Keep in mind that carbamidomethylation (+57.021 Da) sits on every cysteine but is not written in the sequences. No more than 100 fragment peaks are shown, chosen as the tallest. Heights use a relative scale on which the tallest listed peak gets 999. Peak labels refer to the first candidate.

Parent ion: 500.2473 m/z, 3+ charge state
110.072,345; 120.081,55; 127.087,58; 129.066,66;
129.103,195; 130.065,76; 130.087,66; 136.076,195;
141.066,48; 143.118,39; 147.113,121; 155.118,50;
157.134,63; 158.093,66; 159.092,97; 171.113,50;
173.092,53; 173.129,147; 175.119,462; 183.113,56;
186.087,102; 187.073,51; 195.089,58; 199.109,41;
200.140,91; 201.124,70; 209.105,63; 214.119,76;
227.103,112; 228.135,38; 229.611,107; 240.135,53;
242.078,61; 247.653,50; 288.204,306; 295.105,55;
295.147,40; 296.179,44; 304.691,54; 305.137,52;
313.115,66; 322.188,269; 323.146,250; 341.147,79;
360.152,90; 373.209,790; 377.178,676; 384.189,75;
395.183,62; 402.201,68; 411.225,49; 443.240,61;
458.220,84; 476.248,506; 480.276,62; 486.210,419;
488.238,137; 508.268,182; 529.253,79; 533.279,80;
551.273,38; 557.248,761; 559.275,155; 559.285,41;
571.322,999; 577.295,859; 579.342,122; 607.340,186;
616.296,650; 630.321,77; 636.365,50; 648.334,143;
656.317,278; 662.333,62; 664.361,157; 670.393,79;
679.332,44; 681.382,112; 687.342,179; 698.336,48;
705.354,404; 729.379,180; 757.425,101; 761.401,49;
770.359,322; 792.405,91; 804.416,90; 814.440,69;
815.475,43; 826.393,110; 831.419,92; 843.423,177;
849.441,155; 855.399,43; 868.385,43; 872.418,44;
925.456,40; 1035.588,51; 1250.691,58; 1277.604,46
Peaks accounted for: 147.113 y1 +K, 373.209 y3 +PE, 488.238 y4 +D, 559.275 y5 +A, 616.296 y6 +G, 729.379 y7 +L, 843.423 y8 +N, 195.089 b2 +HG, 323.146 b3 +Q, 486.210 b4 +Y, 557.248 b5 +A, 656.317 b6 +V, 770.359 b7 +N, 129.103 y1-H2O, 130.087 y1-NH3, 826.393 y8-NH3, 925.456 y9-NH3, 305.137 b3-H2O, 529.253 a5, 341.147 internal GADP, 110.072 imm H, 136.076 imm Y
Top candidate: HGQYAVNLGADPEK, 99%
Molecular formula: C65H99N19O22; Mass error: -0.8 ppm; Intensity explained: 36%; Backbone bonds with an ion: 11 of 13; Protein match: Glycosyltransferase family 4 protein (HWQ14_12980, A0A7H8UF14); Location: 140-153; Organism: Enterobacter cloacae

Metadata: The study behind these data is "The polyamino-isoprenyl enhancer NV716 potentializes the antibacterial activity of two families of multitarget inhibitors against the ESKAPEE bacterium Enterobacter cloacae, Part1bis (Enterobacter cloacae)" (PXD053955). Organism: Enterobacter cloacae. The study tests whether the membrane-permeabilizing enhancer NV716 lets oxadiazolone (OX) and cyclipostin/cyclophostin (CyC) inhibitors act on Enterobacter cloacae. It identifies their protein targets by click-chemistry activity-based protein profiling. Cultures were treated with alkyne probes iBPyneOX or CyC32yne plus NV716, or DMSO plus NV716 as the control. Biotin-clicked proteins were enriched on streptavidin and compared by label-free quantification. Cells treated overnight with probe plus NV716 were bead-lysed, clicked to desthiobiotin-PEG3-azide and enriched on streptavidin. Proteins ran briefly into a NuPAGE gel and were trypsin digested. LC-MS/MS ran on a Q Exactive Plus with HCD, label-free quantification. The digest was prepared with trypsin. The instrument used was Q Exactive Plus. Where isotope peaks gave a fragment's charge, it was converted to its singly charged m/z.